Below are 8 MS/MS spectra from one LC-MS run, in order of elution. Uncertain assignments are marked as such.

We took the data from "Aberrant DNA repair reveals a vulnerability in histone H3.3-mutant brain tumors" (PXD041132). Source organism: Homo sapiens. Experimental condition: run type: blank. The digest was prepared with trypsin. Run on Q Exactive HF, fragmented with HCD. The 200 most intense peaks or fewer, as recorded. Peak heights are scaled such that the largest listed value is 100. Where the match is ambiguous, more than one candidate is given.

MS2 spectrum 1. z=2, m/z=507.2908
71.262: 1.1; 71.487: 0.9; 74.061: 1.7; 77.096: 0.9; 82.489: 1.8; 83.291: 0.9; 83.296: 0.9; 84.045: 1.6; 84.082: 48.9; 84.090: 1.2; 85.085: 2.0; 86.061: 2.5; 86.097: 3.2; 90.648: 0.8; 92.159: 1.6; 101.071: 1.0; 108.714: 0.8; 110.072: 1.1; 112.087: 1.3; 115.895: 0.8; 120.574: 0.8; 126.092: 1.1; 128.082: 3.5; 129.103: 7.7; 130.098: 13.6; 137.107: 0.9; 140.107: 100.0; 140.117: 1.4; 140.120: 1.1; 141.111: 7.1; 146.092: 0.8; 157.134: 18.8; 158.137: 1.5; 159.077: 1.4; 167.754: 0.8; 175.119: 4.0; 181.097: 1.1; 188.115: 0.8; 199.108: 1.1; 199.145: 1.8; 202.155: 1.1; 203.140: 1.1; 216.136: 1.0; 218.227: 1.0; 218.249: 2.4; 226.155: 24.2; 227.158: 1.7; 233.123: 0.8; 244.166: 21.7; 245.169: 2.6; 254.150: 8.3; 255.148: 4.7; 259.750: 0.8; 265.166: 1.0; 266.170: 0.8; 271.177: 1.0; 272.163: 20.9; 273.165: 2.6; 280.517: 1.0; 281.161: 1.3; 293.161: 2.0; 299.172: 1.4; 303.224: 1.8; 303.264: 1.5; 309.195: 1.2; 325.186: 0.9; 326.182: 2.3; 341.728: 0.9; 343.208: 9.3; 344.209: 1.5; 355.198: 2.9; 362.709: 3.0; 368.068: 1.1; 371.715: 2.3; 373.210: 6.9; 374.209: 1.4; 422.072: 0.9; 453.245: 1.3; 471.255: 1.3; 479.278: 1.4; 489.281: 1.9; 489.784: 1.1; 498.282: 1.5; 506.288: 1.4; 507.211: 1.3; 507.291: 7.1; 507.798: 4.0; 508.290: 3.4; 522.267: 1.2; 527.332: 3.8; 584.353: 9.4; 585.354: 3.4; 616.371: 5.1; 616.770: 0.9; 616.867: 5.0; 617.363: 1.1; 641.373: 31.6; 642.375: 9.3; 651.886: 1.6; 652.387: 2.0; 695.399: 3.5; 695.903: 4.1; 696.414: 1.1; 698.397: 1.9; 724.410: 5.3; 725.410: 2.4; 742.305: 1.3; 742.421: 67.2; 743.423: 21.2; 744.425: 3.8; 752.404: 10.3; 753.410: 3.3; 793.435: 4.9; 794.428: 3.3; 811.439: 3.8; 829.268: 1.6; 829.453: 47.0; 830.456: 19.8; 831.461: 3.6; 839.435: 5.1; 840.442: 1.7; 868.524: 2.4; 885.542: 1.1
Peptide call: K[+56.0262]STGGK[+56.0262]APR
Confidence: 90%
Could also be: none close
Peak annotations:
74.061,imm. T
112.087,imm. R-NH3
157.134,a1+
158.137,a1+ isotope
159.077,internal TG
175.119,y1+
244.166,a2+
245.169,a2+ isotope
254.150,b2-H2O+
255.148,y2-NH3+
272.163,b2+
273.165,b2+ isotope
299.172,internal GGK[+56.0262]
326.182,y3-NH3+
343.208,y3+
344.209,y3+ isotope
355.198,b3-H2O+
362.709,b7-H2O++
371.715,b7++
373.210,b3+
498.282,prec-H2O++
507.291,prec++
527.332,y4+
584.353,y5+
585.354,y5+ isotope
641.373,y6+
642.375,y6+ isotope
724.410,b7-H2O+
725.410,b7-H2O+ isotope
742.421,b7+
743.423,b7+ isotope
744.425,b7+ 2nd isotope
811.439,y8-H2O+
829.453,y8+
830.456,y8+ isotope
831.461,y8+ 2nd isotope

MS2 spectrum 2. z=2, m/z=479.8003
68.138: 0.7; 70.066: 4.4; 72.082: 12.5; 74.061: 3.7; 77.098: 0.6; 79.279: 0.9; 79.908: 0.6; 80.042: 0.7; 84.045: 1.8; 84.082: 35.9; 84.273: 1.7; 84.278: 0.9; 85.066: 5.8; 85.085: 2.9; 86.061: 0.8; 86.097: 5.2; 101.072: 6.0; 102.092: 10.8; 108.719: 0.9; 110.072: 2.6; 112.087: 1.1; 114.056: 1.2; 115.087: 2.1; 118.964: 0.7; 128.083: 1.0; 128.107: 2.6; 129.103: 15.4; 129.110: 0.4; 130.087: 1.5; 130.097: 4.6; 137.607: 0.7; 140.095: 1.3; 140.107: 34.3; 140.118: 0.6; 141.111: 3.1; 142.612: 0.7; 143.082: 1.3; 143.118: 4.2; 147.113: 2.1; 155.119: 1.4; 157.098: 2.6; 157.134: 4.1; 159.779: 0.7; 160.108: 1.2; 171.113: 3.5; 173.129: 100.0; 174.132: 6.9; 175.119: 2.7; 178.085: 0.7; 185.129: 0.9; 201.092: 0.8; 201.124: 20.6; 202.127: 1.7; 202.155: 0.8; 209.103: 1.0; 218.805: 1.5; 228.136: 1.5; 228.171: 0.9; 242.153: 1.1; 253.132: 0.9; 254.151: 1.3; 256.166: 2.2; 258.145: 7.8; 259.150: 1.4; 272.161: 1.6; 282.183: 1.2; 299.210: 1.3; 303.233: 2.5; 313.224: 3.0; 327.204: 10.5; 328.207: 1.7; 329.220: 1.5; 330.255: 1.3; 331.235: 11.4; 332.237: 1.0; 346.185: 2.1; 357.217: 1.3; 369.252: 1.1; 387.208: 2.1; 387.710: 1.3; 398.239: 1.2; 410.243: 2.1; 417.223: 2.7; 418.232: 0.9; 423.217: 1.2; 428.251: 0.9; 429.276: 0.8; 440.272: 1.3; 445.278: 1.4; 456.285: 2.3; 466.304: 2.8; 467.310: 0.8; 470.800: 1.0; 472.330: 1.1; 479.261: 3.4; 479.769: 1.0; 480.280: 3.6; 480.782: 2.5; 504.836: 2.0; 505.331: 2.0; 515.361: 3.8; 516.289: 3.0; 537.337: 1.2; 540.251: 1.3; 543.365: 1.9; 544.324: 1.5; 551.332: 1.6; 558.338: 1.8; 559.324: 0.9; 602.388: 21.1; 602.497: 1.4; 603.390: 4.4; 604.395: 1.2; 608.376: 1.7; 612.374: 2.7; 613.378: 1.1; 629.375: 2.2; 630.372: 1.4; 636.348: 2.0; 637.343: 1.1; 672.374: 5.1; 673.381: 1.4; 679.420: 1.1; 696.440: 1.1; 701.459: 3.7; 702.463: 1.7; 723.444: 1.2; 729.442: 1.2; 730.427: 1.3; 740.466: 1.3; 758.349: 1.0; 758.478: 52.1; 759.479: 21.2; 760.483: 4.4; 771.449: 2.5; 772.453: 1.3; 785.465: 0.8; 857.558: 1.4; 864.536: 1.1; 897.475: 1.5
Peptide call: TVGVSK[+56.0262]K[+56.0262]K
Confidence: 90%
Could also be: none close
Peak annotations:
72.082,imm. V
74.061,a1+
84.082,imm. K-NH3
129.103,y1-H2O+
130.087,y1-NH3+
147.113,y1+
157.098,internal VG
173.129,a2+
174.132,a2+ isotope
201.124,b2+
202.127,b2+ isotope
254.151,internal SK[+56.0262]-H2O
256.166,internal VGV
258.145,b3+
259.150,b3+ isotope
272.161,internal SK[+56.0262]
313.224,y2-H2O+
329.220,a4+
331.235,y2+
332.237,y2+ isotope
357.217,b4+
369.252,internal K[+56.0262]K[+56.0262]
398.239,b7-NH3++
428.251,internal GVSK[+56.0262]
429.276,y7++
456.285,internal SK[+56.0262]K[+56.0262]
470.800,prec-H2O++
515.361,y3+
602.388,y4+
603.390,y4+ isotope
604.395,y4+ 2nd isotope
701.459,y5+
702.463,y5+ isotope
740.466,y6-H2O+
758.478,y6+
759.479,y6+ isotope
760.483,y6+ 2nd isotope
857.558,y7+

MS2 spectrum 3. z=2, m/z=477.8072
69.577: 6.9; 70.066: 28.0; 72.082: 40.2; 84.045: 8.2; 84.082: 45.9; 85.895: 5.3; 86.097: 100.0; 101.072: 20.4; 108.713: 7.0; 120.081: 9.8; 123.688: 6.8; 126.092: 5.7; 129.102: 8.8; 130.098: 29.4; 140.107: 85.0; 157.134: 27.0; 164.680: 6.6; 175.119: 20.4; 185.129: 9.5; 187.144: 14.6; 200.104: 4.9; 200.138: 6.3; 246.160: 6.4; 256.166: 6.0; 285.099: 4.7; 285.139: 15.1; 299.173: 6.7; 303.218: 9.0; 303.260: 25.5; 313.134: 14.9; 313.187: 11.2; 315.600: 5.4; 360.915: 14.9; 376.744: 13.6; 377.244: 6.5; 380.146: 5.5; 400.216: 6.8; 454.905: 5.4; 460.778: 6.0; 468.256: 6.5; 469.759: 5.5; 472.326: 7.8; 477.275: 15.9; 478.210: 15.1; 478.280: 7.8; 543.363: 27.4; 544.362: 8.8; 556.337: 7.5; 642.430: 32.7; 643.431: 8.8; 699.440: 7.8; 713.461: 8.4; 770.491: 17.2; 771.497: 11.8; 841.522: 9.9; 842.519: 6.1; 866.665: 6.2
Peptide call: IAQVAK[+56.0262]IR
Confidence: 90%
Could also be: none close
Peak annotations:
72.082,imm. V
84.045,imm. Q-NH3
86.097,imm. L/I
101.072,imm. Q
157.134,a2+
175.119,y1+
185.129,b2+
299.173,internal AQV
313.187,b3+
472.326,y3+
543.363,y4+
544.362,y4+ isotope
642.430,y5+
643.431,y5+ isotope
770.491,y6+
771.497,y6+ isotope
841.522,y7+
842.519,y7+ isotope

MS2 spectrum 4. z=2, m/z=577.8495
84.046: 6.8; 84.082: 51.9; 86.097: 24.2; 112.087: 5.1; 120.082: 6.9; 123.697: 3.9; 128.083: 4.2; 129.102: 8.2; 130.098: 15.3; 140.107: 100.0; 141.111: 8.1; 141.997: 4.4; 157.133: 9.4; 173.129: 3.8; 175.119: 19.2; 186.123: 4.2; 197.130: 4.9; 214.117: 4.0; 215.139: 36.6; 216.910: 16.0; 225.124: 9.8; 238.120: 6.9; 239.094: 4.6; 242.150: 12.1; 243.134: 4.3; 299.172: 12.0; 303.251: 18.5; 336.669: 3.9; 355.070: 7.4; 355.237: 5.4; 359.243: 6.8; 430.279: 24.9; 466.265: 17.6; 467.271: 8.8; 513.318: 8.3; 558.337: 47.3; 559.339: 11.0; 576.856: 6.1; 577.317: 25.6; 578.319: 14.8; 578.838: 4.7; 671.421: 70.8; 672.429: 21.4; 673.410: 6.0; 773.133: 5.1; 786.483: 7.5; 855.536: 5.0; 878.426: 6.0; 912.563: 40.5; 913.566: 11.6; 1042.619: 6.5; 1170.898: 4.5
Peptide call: ELGK[+56.0262]LQAK[+56.0262]R
Confidence: 90%
Could also be: none close
Peak annotations:
84.046,imm. E-H2O
86.097,imm. L/I
112.087,imm. R-NH3
175.119,y1+
215.139,a2+
225.124,b2-H2O+
242.150,internal GK[+56.0262]
243.134,b2+
355.237,internal LGK[+56.0262]
359.243,y2+
430.279,y3+
466.265,b4-H2O+
467.271,b4-H2O+ isotope
558.337,y4+
559.339,y4+ isotope
671.421,y5+
672.429,y5+ isotope
855.536,y6+
912.563,y7+
913.566,y7+ isotope

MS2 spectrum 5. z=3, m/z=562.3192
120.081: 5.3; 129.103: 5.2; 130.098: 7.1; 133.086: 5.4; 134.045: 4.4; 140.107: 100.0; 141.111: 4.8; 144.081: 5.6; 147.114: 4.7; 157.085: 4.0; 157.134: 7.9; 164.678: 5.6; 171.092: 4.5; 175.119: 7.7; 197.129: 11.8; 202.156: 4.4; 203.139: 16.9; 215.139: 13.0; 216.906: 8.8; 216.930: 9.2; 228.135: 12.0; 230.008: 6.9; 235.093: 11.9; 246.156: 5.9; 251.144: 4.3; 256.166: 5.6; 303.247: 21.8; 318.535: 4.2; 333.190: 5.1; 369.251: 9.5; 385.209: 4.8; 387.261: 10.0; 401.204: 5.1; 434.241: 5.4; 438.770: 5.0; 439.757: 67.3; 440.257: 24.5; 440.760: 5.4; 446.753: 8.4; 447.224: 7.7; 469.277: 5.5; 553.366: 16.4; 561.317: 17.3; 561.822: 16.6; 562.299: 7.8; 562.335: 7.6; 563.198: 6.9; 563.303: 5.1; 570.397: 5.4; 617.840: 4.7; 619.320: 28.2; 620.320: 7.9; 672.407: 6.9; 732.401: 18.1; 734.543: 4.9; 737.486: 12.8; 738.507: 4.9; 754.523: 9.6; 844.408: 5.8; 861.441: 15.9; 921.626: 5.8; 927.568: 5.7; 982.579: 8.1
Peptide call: VQQLVAK[+56.0262]ELGQTGTR selected as M+1
Confidence: 90%
Could also be: none close
Peak annotations:
175.119,y1+
228.135,b2+
333.190,y3+
434.241,y4+
469.277,b4+
619.320,y6+
620.320,y6+ isotope
732.401,y7+
844.408,y8-NH3+
861.441,y8+

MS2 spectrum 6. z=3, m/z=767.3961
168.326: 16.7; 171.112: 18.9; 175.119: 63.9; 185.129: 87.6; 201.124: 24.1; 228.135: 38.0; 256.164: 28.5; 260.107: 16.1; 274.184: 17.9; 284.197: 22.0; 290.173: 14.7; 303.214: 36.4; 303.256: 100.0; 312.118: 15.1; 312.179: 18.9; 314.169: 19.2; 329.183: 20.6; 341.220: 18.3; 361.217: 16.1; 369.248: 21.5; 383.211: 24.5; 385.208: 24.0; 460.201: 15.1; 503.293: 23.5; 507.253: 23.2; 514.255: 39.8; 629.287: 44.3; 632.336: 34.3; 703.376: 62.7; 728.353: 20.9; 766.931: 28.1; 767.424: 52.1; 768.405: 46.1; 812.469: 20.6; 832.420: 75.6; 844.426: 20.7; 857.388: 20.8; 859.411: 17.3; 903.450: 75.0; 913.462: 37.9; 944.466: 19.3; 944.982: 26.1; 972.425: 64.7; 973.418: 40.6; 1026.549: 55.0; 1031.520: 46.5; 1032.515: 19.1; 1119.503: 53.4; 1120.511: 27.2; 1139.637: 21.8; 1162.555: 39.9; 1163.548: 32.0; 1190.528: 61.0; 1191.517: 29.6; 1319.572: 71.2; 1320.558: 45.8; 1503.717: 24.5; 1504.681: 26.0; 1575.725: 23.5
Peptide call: ALVQSLLAK[+57.0215]EAFDEVDMAHR
Confidence: 85%
Could also be: none close
Peak annotations:
175.119,y1+
185.129,b2+
284.197,b3+
312.179,y2+
329.183,internal QSL
341.220,internal LVQ
383.211,y3+
514.255,y4+
629.287,y5+
728.353,y6+
857.388,y7+
944.982,y16++
972.425,y8+
1119.503,y9+
1120.511,y9+ isotope
1190.528,y10+
1319.572,y11+
1504.681,y12+
1575.725,y13+

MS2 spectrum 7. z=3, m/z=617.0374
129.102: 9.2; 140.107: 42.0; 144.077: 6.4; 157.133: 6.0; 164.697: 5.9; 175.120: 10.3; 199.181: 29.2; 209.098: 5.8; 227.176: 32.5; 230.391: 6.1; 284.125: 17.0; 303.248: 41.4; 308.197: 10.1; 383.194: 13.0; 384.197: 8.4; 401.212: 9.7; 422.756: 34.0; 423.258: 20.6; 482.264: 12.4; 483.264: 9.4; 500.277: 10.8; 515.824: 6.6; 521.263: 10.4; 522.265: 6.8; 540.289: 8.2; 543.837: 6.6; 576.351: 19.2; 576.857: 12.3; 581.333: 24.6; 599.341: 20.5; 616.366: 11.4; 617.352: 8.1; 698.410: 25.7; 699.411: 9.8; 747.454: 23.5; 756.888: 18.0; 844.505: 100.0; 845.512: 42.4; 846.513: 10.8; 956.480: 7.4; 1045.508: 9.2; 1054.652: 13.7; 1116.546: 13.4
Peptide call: ESK[+56.0262]VVVPPLPGK[+56.0262]AFLR
Confidence: 35%
Could also be: none close
Peak annotations:
175.120,y1+
308.197,internal PPL
383.194,b3-H2O+
422.756,y7++
423.258,y7++ isotope
482.264,b4-H2O+
500.277,b4+
576.351,y10++
576.857,y10++ isotope
581.333,b5-H2O+
599.341,b5+
698.410,b6+
699.411,b6+ isotope
747.454,y6+
844.505,y7+
845.512,y7+ isotope
846.513,y7+ 2nd isotope
1054.652,y9+

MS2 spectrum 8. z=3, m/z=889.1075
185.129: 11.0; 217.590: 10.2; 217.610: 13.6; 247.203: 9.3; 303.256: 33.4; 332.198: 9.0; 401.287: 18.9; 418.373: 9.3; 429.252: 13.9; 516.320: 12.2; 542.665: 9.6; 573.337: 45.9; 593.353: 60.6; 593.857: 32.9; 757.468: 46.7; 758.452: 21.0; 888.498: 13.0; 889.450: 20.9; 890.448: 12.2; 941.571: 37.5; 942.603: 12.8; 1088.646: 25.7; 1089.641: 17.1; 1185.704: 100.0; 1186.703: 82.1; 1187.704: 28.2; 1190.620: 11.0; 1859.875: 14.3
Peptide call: ALFDFNGNDEEDLPFK[+56.0262]K[+56.0262]GDILR
Confidence: 40%
Could also be: none close
Peak annotations:
185.129,b2+
332.198,b3+
401.287,y3+
429.252,internal PFK[+56.0262]
516.320,y4+
573.337,y5+
593.353,y9++
593.857,y9++ isotope
941.571,y7+
1088.646,y8+
1089.641,y8+ isotope
1185.704,y9+
1186.703,y9+ isotope
1187.704,y9+ 2nd isotope